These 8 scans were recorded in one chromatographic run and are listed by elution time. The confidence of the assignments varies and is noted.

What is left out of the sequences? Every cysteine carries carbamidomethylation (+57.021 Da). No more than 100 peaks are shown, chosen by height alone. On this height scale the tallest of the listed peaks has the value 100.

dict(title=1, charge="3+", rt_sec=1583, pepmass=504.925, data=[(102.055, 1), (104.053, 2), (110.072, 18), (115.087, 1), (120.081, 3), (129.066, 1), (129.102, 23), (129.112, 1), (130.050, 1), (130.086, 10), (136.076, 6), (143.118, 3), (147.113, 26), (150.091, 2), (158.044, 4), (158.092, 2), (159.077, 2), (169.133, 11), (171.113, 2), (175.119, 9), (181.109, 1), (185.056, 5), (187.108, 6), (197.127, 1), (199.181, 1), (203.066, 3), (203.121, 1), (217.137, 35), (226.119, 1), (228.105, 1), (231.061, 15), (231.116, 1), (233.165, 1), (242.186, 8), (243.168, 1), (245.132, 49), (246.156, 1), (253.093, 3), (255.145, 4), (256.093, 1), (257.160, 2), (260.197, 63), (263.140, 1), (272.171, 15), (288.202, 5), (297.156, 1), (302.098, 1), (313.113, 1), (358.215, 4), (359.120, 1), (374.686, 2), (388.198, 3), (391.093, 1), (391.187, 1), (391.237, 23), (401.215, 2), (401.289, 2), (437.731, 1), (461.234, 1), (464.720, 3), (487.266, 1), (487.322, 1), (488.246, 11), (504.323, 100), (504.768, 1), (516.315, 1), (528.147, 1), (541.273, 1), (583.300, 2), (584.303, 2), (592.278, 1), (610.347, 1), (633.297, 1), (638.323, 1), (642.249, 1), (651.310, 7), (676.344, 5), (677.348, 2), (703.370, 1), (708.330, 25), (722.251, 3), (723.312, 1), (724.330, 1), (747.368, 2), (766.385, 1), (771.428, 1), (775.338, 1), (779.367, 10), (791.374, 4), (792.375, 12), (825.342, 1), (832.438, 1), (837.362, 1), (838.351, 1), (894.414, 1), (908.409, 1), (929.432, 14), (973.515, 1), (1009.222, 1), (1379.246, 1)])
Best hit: none found

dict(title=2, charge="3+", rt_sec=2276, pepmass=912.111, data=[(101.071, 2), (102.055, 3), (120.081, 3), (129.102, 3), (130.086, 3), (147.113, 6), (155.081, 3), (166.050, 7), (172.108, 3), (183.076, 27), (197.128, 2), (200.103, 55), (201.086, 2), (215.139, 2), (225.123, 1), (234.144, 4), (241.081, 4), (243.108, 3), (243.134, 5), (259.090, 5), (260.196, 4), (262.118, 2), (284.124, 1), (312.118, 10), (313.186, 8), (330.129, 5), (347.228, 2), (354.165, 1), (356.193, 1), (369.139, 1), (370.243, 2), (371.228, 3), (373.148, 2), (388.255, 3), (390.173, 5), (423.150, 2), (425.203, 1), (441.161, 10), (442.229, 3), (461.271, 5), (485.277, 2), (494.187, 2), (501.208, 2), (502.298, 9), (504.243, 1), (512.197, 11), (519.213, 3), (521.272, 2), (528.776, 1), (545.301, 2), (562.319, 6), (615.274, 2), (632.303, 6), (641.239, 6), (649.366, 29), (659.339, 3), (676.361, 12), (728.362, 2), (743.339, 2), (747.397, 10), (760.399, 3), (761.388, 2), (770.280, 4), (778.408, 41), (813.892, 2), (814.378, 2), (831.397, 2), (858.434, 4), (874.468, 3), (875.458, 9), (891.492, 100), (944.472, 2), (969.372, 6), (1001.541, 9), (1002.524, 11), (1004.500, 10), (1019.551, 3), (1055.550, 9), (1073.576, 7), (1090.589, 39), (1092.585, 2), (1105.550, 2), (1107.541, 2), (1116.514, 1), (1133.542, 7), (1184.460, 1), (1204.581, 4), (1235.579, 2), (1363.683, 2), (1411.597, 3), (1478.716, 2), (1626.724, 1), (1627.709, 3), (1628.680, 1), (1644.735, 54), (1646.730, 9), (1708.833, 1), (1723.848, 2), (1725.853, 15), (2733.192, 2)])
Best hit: not identified

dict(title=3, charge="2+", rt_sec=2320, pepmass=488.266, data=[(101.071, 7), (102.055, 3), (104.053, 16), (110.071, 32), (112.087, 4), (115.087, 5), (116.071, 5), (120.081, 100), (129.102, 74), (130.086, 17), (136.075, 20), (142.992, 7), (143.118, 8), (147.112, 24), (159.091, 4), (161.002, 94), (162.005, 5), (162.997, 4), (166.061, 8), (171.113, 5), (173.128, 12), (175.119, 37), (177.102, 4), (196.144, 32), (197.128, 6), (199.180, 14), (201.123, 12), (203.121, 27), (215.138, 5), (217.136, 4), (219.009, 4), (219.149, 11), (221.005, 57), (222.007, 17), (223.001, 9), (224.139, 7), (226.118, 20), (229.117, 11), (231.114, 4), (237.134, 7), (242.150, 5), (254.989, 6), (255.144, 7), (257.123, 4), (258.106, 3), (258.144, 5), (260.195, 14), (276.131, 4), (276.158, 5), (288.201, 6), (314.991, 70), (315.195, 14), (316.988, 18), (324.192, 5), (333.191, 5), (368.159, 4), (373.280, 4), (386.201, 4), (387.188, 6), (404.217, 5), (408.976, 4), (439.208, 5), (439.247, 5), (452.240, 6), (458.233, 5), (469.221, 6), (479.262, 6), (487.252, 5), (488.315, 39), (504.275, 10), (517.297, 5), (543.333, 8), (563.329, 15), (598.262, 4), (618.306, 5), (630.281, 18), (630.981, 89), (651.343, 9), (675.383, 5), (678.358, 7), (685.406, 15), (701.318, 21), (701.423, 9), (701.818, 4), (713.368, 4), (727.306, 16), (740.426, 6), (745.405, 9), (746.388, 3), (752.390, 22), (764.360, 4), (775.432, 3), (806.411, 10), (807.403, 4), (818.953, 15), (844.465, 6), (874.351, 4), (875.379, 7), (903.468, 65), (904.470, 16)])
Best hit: none found

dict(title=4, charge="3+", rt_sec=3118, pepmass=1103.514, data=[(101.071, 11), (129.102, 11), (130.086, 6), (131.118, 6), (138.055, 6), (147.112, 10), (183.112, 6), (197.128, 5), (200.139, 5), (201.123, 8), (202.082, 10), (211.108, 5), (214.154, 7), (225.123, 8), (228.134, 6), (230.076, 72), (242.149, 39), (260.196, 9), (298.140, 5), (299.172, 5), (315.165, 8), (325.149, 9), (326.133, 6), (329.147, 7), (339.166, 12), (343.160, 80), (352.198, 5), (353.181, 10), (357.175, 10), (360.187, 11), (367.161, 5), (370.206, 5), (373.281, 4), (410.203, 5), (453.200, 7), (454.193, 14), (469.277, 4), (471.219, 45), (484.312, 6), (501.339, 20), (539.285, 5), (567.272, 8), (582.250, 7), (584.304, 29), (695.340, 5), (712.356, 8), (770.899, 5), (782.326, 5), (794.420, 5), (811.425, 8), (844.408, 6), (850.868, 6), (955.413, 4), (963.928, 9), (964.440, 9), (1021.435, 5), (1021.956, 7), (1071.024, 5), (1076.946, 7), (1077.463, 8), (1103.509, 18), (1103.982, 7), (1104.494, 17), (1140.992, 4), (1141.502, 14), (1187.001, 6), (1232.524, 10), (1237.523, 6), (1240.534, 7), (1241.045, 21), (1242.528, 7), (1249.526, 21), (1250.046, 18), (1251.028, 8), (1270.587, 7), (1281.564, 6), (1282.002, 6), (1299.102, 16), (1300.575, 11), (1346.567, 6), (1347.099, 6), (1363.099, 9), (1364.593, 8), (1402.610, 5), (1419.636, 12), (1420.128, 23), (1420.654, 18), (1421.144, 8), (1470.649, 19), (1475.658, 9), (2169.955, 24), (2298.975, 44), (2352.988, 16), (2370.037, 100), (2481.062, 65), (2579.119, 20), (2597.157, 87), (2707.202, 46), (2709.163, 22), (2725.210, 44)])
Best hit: not identified

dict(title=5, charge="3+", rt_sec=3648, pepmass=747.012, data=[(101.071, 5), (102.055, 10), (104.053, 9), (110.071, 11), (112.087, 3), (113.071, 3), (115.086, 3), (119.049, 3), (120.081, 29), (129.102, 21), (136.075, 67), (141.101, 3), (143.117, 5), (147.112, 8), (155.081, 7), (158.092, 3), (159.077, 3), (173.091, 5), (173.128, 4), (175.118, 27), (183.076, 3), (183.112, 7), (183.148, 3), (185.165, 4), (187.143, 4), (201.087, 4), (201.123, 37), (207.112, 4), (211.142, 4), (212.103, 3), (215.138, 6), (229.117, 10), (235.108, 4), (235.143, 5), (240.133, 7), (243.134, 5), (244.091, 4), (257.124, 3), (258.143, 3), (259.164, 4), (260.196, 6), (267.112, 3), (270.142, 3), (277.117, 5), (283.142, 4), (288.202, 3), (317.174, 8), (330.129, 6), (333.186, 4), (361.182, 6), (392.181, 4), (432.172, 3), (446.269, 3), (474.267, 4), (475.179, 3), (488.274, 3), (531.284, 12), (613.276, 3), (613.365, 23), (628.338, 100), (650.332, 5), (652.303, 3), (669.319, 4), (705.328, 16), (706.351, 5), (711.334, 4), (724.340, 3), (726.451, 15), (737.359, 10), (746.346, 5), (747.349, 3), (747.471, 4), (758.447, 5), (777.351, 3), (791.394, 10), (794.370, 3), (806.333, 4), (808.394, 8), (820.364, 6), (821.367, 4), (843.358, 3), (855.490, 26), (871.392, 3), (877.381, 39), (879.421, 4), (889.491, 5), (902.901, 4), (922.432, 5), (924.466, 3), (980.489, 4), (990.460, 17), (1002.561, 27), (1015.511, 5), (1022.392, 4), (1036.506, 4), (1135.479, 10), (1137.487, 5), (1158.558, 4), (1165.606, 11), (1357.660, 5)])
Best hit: no peptide assigned

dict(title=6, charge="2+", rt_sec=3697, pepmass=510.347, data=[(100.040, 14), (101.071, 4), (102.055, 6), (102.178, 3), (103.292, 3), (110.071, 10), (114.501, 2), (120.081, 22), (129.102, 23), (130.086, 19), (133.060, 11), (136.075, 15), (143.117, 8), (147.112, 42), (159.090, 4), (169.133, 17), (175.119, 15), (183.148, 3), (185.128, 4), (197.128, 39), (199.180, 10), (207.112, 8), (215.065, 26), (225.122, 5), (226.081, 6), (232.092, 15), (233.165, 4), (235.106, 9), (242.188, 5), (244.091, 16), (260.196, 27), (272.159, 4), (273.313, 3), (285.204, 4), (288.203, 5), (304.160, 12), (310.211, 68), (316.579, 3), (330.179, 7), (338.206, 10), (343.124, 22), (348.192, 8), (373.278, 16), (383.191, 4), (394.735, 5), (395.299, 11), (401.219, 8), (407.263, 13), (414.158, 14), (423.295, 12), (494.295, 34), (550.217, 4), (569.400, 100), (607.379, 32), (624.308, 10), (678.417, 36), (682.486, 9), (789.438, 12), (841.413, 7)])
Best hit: none found

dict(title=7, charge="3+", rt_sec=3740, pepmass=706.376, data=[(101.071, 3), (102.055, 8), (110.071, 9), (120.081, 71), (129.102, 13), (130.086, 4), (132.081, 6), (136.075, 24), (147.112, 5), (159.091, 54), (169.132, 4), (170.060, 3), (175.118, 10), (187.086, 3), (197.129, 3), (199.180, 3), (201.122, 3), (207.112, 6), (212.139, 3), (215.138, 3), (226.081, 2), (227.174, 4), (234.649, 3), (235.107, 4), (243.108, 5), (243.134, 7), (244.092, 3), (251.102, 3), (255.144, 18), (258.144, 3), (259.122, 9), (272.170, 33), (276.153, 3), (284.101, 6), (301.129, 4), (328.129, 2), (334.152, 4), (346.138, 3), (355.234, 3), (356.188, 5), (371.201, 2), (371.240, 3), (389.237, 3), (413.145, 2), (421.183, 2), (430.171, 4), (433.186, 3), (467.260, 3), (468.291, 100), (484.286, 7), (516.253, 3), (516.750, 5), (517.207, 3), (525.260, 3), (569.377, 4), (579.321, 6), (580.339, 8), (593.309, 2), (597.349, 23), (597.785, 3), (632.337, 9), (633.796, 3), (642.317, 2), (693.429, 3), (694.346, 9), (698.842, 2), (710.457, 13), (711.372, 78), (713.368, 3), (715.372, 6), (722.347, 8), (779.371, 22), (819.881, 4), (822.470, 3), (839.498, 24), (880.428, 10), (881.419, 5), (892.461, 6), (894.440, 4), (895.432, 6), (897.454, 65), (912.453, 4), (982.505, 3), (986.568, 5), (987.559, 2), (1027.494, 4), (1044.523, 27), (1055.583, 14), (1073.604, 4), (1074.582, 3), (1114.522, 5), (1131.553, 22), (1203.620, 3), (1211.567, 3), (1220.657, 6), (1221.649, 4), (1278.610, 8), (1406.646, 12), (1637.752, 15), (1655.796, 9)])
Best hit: unknown
Several fragments fit a peptide of similar m/z: QEAHFSLVHYAGTVDYNIM[+15.9949]GWLEK/4 at m/z 706.84, with y1 at 147.112 | y2 at 276.153 | y3 at 389.237 | y5 at 632.337 | y6 at 779.371 | y7 at 892.461 | b8 at 912.453

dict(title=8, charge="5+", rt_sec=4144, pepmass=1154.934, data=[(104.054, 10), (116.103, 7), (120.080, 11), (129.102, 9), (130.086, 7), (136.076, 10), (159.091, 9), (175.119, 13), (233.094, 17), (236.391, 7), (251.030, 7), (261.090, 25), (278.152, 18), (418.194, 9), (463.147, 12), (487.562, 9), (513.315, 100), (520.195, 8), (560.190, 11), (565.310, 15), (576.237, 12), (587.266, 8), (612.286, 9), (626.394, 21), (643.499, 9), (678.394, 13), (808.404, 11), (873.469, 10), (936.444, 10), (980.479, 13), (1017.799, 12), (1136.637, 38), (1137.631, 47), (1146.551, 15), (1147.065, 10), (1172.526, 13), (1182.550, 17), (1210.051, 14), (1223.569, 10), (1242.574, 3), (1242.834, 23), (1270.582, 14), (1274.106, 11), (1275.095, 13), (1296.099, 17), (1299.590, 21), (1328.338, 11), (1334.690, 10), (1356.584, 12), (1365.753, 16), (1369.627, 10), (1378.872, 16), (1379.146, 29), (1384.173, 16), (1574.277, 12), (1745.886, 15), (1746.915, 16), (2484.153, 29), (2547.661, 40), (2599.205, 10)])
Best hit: not identified

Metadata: The sample material stems from Mus musculus. The study characterises a CRISPR-edited mouse carrying the titin A178D missense variant, which is linked to non-compaction and dilated cardiomyopathy, to find the disease mechanism. Unsupervised proteomics compared hearts from wild-type and homozygous A178D littermates, with the myofilament and cytoplasmic protein fractions analysed separately. Heart proteins fractionated into myofilament and cytoplasmic fractions; digestion on S-Trap 96-well plates following the manufacturer's protocol; LC-MS/MS on a Q Exactive. Conditions of this sample: material: heart. The digestion used trypsin. Spectra were acquired on Q Exactive.